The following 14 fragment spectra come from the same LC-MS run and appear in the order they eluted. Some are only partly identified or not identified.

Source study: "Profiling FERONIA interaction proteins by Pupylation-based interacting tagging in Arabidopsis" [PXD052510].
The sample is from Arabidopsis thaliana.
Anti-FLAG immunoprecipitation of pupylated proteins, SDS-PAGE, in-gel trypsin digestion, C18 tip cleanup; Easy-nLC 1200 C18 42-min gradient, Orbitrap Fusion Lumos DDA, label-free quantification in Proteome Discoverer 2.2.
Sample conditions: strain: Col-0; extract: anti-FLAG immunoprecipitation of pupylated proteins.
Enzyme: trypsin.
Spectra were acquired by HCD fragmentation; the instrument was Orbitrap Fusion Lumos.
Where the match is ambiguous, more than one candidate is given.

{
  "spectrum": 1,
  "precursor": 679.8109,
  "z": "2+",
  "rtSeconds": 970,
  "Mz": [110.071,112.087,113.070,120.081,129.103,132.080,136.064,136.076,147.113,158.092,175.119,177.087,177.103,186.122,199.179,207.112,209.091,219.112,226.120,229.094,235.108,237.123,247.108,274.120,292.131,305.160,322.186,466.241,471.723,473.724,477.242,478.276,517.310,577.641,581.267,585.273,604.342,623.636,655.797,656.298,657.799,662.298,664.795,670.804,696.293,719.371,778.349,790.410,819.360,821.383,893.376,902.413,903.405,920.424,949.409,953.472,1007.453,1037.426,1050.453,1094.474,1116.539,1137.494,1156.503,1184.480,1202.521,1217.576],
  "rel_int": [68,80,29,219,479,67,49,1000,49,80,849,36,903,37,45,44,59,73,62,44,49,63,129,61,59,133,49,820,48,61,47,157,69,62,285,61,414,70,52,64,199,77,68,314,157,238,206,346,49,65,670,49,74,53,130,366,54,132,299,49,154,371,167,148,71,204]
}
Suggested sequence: (cam)-FSTNRDDGSFR
Probability: 70%
Other possibilities: n/a
Peak assignments:
y1	175.119
y2	322.186
y4	466.241
y5	581.267
y6	696.293
b2	292.131
b6	778.349
b7	893.376
b9	1037.426
b10	1184.480
y1-NH3	158.092
y2-NH3	305.160
y8-NH3	949.409
y9-NH3	1050.453
y10-NH3	1137.494
b2-H2O	274.120
a1	177.103
a10	1156.503
parent-H2O++	670.804
int. SF-CO	207.112
int. SF	235.108
immonium R-NH3	112.087
immonium F	120.081

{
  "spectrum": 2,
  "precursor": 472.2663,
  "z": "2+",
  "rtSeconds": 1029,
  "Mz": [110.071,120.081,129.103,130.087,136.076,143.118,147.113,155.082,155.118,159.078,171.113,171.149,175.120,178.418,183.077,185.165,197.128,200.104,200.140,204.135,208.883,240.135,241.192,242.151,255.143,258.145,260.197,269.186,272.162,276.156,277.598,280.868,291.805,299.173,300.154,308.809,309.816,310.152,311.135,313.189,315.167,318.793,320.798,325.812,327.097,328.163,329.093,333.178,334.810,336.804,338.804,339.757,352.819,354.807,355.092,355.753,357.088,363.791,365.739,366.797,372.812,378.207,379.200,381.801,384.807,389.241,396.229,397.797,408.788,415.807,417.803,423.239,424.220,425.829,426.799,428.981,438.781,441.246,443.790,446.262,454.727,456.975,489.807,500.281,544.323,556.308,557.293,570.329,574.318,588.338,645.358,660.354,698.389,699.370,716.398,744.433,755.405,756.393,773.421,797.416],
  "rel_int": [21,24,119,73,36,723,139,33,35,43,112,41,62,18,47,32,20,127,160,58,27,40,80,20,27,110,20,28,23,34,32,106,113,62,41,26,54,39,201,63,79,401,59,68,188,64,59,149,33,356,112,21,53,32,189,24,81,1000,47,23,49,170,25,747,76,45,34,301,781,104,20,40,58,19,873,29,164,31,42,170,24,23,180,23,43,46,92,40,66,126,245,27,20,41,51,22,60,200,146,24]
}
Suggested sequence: GIQAQLE(cam)K
Probability: 75%
Other possibilities: n/a
Peak assignments:
y1	147.113
y2	333.178
y3	446.262
y4	574.318
y5	645.358
y6	773.421
b2	171.113
b3	299.173
b7	797.416
y1-H2O	129.103
y1-NH3	130.087
y2-H2O	315.167
y4-H2O	556.308
y4-NH3	557.293
y6-H2O	755.405
y6-NH3	756.393
y6-H2O++	378.207
a2	143.118
int. IQA	313.189
int. QAQ	328.163
int. IQAQ	441.246

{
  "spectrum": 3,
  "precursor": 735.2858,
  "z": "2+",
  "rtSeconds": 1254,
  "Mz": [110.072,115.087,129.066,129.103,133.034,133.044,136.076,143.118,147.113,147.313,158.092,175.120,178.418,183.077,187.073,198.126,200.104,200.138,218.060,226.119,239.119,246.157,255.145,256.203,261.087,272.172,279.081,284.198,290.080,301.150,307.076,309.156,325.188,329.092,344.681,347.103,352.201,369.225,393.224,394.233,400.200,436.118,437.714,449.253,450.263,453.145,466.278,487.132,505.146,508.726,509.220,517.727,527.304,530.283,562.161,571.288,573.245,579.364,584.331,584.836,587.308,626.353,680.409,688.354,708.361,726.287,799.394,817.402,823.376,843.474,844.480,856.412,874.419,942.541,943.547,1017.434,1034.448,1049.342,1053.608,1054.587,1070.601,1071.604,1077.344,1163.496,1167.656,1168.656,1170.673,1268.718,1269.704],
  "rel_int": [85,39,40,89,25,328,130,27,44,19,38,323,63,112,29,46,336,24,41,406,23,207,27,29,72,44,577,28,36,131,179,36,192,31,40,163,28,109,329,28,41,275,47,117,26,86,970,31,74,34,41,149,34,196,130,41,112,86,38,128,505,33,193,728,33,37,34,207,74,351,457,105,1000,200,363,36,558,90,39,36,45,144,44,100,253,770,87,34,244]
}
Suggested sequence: C(pyrocam)YEC(cam)GETGHFAR
Probability: 75%
Other possibilities: n/a
Peak assignments:
y1	175.120
y2	246.157
y3	393.224
y4	530.283
y5	587.308
y6	688.354
y6++	344.681
y7	817.402
y8	874.419
y8++	437.714
y9	1034.448
y9++	517.727
y10	1163.496
b2	307.076
b3	436.118
b9	1077.344
y1-NH3	158.092
y7-H2O	799.394
y7-H2O++	400.200
y8-H2O	856.412
y9-NH3	1017.434
y9-H2O++	508.726
y9-NH3++	509.220
y10-H2O++	573.245
a2	279.081
a9	1049.342
parent-H2O++	726.287
int. GE	187.073
int. C(cam)G	218.060
int. EC(cam)	290.080
int. EC(cam)G-H2O	329.092
int. EC(cam)G	347.103
int. YEC(cam)	453.145
immonium H	110.072
immonium C(cam)	133.044
immonium Y	136.076

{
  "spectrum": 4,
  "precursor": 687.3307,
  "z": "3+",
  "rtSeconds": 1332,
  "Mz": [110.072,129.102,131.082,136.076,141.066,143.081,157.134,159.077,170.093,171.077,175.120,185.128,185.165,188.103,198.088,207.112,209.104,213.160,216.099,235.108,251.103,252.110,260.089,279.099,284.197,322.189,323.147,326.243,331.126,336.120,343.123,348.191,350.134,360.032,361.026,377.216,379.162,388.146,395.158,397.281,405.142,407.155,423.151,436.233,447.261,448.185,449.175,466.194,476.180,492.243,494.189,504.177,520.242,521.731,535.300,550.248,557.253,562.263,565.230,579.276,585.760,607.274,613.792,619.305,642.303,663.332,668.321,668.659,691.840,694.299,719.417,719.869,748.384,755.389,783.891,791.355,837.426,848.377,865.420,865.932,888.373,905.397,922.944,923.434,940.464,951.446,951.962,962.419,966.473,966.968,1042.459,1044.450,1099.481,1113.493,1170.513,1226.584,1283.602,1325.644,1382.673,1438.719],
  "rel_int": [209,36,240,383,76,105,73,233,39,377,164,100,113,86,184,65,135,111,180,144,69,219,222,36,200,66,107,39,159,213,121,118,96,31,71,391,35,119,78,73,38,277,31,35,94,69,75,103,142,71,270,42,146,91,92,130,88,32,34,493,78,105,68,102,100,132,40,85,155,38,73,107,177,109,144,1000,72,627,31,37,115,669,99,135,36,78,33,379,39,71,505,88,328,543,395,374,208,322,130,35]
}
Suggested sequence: ASGDYAIVIAH(cam)NPDSDTTR
Probability: 60%
Other possibilities: n/a
Peak assignments:
y1	175.120
y3	377.216
y4	492.243
y5	579.276
y6	694.299
y7	791.355
y8	905.397
y9	1099.481
y9++	550.248
y10	1170.513
y10++	585.760
y11	1283.602
y11++	642.303
y12	1382.673
y12++	691.840
y13++	748.384
y14++	783.891
y15++	865.420
y16++	922.944
y17++	951.446
b2	159.077
b3	216.099
b4	331.126
b5	494.189
b6	565.230
y8-NH3	888.373
b2-H2O	141.066
b3-H2O	198.088
b5-H2O	476.180
a2	131.082
a3	188.103
a5	466.194
int. AI-CO	157.134
int. AI	185.128
int. IV-CO	185.165
int. YA-CO	207.112
int. IV	213.160
int. YA	235.108
int. DY-CO	251.103
int. SGD	260.089
int. DY	279.099
int. AIV	284.197
int. IVI	326.243
int. GDY	336.120
int. YAI	348.191
int. DYA	350.134
int. AIVI	397.281
int. GDYA	407.155
int. SGDY	423.151
int. YAIV	447.261
immonium H	110.072
immonium Y	136.076

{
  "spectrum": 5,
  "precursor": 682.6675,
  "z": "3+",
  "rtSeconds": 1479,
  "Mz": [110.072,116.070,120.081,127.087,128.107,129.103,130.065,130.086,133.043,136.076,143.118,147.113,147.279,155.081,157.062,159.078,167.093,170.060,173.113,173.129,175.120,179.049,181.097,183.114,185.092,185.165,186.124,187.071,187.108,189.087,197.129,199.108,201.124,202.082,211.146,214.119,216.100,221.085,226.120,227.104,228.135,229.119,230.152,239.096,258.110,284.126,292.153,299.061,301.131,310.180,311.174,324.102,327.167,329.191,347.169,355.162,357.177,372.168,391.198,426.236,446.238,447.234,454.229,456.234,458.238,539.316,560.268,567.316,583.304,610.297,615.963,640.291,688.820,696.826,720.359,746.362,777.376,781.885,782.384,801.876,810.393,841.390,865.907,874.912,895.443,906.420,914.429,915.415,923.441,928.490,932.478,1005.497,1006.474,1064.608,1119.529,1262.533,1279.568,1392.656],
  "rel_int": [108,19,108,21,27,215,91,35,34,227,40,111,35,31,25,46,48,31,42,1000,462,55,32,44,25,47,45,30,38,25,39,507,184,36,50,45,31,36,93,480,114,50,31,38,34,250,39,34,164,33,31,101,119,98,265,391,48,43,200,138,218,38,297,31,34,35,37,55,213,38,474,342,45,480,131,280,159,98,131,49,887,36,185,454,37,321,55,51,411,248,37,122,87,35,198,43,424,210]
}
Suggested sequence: SIPEGAVIC(cam)NVEH(cam)HVGDR
Probability: 45%
Other possibilities: SIPEGAVIC(cam)NVE(cam)HHVGDR (30%)
Too few site-determining ions to place the modification firmly.
Peak assignments for the leading candidate:
y1	175.120
y3	347.169
y4	446.238
y5	583.304
y5++	292.153
y6	777.376
y7	906.420
y8	1005.497
y9	1119.529
y9++	560.268
y10	1279.568
y10++	640.291
y11	1392.656
y11++	696.826
y12++	746.362
y13++	781.885
y14++	810.393
y15++	874.912
y16++	923.441
y16+++	615.963
b2	201.124
y10-NH3	1262.533
y14-NH3++	801.876
y15-H2O++	865.907
y16-H2O++	914.429
b2-H2O	183.114
a2	173.129
int. EG-CO	159.078
int. NV-CO	186.124
int. EG	187.071
int. PE-CO	199.108
int. IP	211.146
int. NV	214.119
int. PE	227.104
int. GAV	228.135
int. VE	229.119
int. EGA	258.110
int. PEG	284.126
int. PEGA	355.162
int. EGAV	357.177
int. PEGAV	454.229
int. PEGAVI	567.316
immonium H	110.072
immonium C(cam)	133.043
y13++ isotope	782.384

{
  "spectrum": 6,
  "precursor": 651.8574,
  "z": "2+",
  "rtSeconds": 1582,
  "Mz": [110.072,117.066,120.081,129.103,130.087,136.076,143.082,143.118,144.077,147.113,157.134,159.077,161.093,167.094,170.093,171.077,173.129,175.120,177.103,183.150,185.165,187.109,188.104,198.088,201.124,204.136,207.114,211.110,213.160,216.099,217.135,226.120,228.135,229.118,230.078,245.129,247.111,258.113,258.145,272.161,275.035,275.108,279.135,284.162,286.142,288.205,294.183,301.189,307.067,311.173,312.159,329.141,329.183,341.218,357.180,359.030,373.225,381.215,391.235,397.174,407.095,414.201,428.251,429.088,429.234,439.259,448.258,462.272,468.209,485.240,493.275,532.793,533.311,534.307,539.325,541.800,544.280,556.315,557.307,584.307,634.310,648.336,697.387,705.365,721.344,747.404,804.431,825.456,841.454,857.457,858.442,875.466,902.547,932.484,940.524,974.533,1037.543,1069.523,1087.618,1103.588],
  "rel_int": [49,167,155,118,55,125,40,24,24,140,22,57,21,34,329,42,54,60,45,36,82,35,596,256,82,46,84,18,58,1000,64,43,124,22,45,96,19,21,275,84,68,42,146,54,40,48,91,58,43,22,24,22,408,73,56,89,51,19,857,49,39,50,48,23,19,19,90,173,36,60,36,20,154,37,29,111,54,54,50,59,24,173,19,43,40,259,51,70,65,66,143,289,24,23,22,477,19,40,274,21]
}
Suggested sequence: (cam)-SAIVQVDAAPFK
Probability: 70%
Other possibilities: n/a
Peak assignments:
y1	147.113
y2	294.183
y3	391.235
y4	462.272
y5	533.311
y6	648.336
y7	747.404
y8	875.466
y9	974.533
y10	1087.618
b2	216.099
b3	329.183
b4	428.251
b5	556.315
y1-H2O	129.103
y1-NH3	130.087
y3-H2O	373.225
y8-H2O	857.457
y8-NH3	858.442
y8-H2O++	429.234
b2-H2O	198.088
b3-H2O	311.173
a1	117.066
a2	188.104
a3	301.189
int. AA	143.082
int. IV-CO	185.165
int. IV	213.160
int. PF-CO	217.135
int. VQ	228.135
int. PF	245.129
int. VDA	286.142
int. IVQ	341.218
int. VDAA	357.180
int. QVDA	414.201
immonium F	120.081

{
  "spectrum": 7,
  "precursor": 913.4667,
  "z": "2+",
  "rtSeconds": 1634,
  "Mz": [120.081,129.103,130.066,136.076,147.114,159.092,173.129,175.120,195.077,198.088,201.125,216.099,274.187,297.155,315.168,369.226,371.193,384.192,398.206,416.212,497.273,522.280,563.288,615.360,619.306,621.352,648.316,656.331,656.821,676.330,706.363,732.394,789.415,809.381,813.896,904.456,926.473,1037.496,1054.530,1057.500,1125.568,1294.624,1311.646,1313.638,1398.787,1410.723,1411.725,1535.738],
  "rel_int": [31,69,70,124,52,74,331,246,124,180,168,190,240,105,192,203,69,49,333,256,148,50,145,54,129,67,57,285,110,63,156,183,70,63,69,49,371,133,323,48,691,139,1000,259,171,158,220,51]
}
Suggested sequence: SLNTVWAQH(cam)LSEEVR
Probability: 45%
Other possibilities: SLNTVWAQHLSE(cam)EVR (15%); SLNTVWAQHLSEE(cam)VR (15%)
Too few site-determining ions to place the modification firmly.
Peak assignments for the leading candidate:
y1	175.120
y2	274.187
y5	619.306
y6	732.394
y7	926.473
y8	1054.530
y9	1125.568
y9++	563.288
y10	1311.646
y10++	656.331
y11	1410.723
b2	201.125
b3	315.168
b4	416.212
y8-NH3	1037.496
y10-NH3	1294.624
b3-H2O	297.155
b4-H2O	398.206
b5-H2O	497.273
b13-NH3	1535.738
a2	173.129
parent-H2O++	904.456
int. NT-H2O	198.088
int. NT	216.099
immonium W	159.092
y11 isotope	1411.725

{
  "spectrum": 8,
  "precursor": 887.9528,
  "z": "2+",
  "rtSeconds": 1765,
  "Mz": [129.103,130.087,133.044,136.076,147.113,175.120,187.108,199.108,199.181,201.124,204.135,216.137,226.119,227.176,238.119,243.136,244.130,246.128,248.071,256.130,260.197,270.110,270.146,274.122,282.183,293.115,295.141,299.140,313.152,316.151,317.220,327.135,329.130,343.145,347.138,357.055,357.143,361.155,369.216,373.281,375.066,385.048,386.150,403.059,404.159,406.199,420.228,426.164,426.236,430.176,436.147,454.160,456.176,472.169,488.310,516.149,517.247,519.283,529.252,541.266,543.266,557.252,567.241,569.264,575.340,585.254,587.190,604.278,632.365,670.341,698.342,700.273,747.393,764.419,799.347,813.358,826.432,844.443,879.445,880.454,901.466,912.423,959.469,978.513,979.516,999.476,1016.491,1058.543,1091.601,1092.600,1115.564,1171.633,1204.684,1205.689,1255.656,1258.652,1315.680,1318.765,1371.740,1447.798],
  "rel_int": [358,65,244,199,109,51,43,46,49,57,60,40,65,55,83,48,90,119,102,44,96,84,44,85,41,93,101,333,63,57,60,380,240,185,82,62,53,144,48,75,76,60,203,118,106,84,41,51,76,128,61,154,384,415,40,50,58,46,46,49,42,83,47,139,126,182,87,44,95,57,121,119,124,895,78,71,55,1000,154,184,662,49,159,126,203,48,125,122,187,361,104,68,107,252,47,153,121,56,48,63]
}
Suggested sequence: (cam)-VSC(cam)LSIVDPGDSDIIK
Probability: 70%
Other possibilities: n/a
Peak assignments:
y1	147.113
y2	260.197
y3	373.281
y4	488.310
y5	575.340
y7	747.393
y8	844.443
y9	959.469
y10	1058.543
y11	1171.633
y12	1258.652
y13	1371.740
b2	244.130
b3	404.159
b4	517.247
b5	604.278
y1-NH3	130.087
y8-H2O	826.432
b2-H2O	226.119
b3-H2O	386.150
a1	129.103
a2	216.137
parent-NH3++	879.445
int. DPG	270.110
int. SDI	316.151
int. SC(cam)L-H2O	343.145
int. PGDS	357.143
int. SC(cam)L	361.155
int. PGDSD	472.169
int. PGDSDI	585.254
immonium C(cam)	133.044

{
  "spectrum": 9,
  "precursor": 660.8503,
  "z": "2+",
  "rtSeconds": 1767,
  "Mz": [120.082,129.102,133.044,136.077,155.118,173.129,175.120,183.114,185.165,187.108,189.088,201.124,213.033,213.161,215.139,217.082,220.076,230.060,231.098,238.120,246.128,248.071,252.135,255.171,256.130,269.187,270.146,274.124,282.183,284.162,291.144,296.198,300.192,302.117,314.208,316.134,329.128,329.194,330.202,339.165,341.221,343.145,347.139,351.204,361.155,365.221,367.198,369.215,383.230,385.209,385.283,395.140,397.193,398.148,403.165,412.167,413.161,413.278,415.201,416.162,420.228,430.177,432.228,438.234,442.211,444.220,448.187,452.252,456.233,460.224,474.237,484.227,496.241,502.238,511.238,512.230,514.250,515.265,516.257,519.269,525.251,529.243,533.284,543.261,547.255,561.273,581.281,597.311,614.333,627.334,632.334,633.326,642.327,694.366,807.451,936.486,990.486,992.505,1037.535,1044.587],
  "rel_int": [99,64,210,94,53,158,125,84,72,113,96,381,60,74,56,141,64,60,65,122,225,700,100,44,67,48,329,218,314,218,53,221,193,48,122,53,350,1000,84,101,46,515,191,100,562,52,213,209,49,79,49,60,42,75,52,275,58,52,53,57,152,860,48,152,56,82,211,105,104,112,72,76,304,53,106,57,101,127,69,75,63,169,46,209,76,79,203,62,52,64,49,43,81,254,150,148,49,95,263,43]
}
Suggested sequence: (fo)-GVVTEIIHDPGR
Probability: 75%
Other possibilities: n/a
Peak assignments:
y1	175.120
y3	329.194
y4	444.220
y5	581.281
y6	694.366
y7	807.451
y8	936.486
y9	1037.535
y9++	519.269
b3	284.162
b4	385.209
b5	514.250
b6	627.334
b9	992.505
b4-H2O	367.198
b5-H2O	496.241
int. VVT-H2O	282.183
int. VVT	300.192

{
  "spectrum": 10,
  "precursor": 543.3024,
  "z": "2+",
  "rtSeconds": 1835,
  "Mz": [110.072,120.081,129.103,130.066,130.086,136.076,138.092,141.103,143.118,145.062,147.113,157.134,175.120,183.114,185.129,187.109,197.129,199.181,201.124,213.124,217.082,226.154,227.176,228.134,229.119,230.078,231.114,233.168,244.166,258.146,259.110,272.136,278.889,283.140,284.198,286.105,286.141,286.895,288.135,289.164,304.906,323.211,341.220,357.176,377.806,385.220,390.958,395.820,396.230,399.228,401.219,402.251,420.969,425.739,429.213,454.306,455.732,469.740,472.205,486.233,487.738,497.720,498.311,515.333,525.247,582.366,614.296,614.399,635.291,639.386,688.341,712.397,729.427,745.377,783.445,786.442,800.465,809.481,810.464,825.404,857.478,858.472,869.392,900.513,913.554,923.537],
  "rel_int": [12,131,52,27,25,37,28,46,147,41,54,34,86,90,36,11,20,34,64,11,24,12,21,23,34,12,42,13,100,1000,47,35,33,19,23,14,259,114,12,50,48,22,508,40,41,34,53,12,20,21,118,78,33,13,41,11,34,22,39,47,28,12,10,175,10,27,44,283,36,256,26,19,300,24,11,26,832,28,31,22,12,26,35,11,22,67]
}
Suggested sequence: D(cam)LADVLLNR
Probability: 50%
Other possibilities: (cam)-DLADVLLNR (40%)
Too few site-determining ions to place the modification firmly.
Peak assignments for the leading candidate:
y1	175.120
y2	289.164
y3	402.251
y4	515.333
y5	614.399
y6	729.427
y7	800.465
y8	913.554
b2	286.141
b3	357.176
b4	472.205
y2-NH3	272.136
y3-NH3	385.220
y4-NH3	498.311
y6-NH3	712.397
y7-NH3	783.445
a1	145.062
a2	258.146
int. LA-CO	157.134
int. LA	185.129
int. LL-CO	199.181
int. LL	227.176
int. LN	228.134
int. LLN	341.220
int. LADV	399.228

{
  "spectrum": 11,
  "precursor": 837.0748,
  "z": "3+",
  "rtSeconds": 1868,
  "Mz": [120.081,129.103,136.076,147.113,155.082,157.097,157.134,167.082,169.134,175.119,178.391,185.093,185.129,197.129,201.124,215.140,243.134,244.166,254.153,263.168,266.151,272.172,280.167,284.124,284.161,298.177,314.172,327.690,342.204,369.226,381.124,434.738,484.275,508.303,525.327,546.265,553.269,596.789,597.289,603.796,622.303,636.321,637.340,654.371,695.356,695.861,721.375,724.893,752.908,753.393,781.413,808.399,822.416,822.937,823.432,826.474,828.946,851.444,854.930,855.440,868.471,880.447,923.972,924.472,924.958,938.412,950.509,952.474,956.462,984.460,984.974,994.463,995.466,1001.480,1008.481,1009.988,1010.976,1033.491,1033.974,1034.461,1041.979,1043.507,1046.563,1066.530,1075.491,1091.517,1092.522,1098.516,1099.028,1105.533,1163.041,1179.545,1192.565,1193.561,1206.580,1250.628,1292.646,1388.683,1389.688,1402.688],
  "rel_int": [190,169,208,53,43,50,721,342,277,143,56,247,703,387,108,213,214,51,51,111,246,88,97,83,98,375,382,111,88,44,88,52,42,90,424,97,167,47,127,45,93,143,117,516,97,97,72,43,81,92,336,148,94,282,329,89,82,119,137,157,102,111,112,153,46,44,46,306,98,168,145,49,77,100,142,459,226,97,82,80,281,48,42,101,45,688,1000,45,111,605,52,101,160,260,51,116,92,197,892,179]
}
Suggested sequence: ALELN(deam)GSDM(ox)GGGFYLVVDEPRPR
Probability: 85%
Other possibilities: n/a
Molecular formula: C109H169N29O37S
Mass error: +2.8 ppm
Matched intensity: 34%
Bond coverage: 13 of 22
Stretches of unproven order: A1-L2, G6-D8, G11-L15, V17-D18, P20-R21
Peak assignments:
y1	175.119
y2	272.172
y4	525.327
y4++	263.168
y5	654.371
y5++	327.690
y7	868.471
y7++	434.738
y8++	484.275
y13++	752.908
y14++	781.413
y15++	854.930
y18++	984.460
y19++	1041.979
y20++	1098.516
y21++	1163.041
b2	185.129
b3	314.172
y4-NH3	508.303
y5-NH3	637.340
y7-NH3	851.444
y8-NH3	950.509
y18-CH4SO++	952.474
y19-CH4SO++	1009.988
y20-CH4SO++	1066.530
a2	157.134
immonium F	120.081
immonium Y	136.076

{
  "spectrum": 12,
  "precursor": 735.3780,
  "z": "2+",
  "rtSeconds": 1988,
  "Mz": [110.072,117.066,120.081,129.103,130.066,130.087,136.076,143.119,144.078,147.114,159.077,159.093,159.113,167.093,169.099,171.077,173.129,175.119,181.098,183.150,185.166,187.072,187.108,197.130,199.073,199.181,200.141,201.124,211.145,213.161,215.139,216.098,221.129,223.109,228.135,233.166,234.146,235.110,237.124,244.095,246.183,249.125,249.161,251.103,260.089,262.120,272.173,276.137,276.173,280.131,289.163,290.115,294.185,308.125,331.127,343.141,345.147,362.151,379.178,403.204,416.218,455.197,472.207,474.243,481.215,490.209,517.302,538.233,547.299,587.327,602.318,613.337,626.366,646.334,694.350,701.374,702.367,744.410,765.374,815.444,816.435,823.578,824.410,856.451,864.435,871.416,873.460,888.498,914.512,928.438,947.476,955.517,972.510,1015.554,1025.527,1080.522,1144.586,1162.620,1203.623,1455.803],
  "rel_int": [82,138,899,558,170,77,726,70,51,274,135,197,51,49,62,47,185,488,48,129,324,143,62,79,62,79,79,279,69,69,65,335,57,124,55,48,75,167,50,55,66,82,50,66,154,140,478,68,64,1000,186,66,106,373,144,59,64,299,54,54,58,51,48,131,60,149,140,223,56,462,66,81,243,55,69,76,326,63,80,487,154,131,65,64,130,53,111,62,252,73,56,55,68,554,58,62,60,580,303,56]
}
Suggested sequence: (cam)-SYFTVLDLANNR
Probability: 65%
Other possibilities: n/a
Peak assignments:
y1	175.119
y2	289.163
y3	403.204
y4	474.243
y5	587.327
y7	815.444
y8	914.512
y9	1015.554
y10	1162.620
b2	308.125
b3	455.197
b2-H2O	290.115
b4-H2O	538.233
a1	117.066
a2	280.131
int. TV-CO	173.129
int. VL-CO	185.166
int. TV	201.124
int. VL	213.161
int. FT-CO	221.129
int. FT	249.125
immonium F	120.081
immonium Y	136.076

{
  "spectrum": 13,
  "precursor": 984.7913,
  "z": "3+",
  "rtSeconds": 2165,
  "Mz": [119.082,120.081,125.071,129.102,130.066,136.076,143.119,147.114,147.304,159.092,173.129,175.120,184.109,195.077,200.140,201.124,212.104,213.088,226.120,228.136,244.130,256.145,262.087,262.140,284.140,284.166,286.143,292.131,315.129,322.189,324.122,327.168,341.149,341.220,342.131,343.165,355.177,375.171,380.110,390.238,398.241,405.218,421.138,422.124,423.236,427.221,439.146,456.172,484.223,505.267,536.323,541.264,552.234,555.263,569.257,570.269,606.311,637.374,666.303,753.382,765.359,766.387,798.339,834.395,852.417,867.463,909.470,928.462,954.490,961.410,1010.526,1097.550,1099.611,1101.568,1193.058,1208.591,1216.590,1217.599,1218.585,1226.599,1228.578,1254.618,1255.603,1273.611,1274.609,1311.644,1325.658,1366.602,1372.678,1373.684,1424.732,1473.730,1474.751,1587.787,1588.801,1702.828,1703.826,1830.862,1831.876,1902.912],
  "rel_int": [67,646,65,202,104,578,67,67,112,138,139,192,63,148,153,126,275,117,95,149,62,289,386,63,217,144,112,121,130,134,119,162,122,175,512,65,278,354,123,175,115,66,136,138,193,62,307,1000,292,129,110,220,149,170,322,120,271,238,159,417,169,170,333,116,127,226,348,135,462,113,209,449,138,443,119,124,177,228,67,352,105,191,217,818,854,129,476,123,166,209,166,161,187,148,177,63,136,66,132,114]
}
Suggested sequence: TC(cam)LYQVSYGDGSFTVGDFSTETLTFR picked at isotope +1
Probability: 99%
Other possibilities: n/a
Molecular formula: C131H191N31O45S
Matched intensity: 35%
Bond coverage: 16 of 25
Stretches of unproven order: T1-C2, Y4-Q5, S7-F13, T20-E21
Peak assignments:
y1	175.120
y2	322.189
y3	423.236
y4	536.323
y5	637.374
y7	867.463
y8	954.490
y9	1101.568
y10	1216.590
y11	1273.611
y12	1372.678
y13	1473.730
b2	262.087
b3	375.171
b5	666.303
b6	765.359
y11-H2O	1255.603
b7-H2O	834.395
int. GSF	292.131
int. LYQ	405.218
immonium F	120.081
immonium Y	136.076
y10 isotope	1217.599
y11 isotope	1274.609
y12 isotope	1373.684

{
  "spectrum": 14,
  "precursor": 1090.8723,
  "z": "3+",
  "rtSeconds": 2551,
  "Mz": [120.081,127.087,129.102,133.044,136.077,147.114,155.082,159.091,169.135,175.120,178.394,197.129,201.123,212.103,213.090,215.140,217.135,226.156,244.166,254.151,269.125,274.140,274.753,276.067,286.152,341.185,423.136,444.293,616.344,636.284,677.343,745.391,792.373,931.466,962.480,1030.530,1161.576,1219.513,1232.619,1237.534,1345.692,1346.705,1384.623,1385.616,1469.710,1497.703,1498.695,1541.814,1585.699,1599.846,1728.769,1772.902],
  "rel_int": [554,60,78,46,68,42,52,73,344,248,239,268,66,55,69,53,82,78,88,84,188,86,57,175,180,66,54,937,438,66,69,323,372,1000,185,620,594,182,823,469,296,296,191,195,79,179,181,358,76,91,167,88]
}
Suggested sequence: ERPFFN(deam)GLC(cam)DFLSSGPVIAMVWEGDGVIR picked at isotope +1
Probability: 90%
Other possibilities: n/a
Molecular formula: C148H221N37O43S2
Matched intensity: 89%
Bond coverage: 17 of 28
Stretches of unproven order: E1-R2, P3-F5, G7-L8, C9-D10, S13-G15, P16-V17, G24-D25, G26-I28
Peak assignments:
y1	175.120
y4	444.293
y6	616.344
y7	745.391
y8	931.466
y9	1030.530
y10	1161.576
y11	1232.619
y12	1345.692
y14	1541.814
y17	1772.902
b2	286.152
b5	677.343
b6	792.373
b8	962.480
b10	1237.534
b11	1384.623
b12	1497.703
b15	1728.769
b2-NH3	269.125
b10-H2O	1219.513
int. GP-CO	127.087
int. GP	155.082
int. PV-CO	169.135
int. PV	197.129
int. LS	201.123
int. GPV	254.151
int. C(cam)D	276.067
int. SGPV	341.185
int. C(cam)DF	423.136
immonium F	120.081
immonium C(cam)	133.044
immonium W	159.091
y12 isotope	1346.705
b11 isotope	1385.616
b12 isotope	1498.695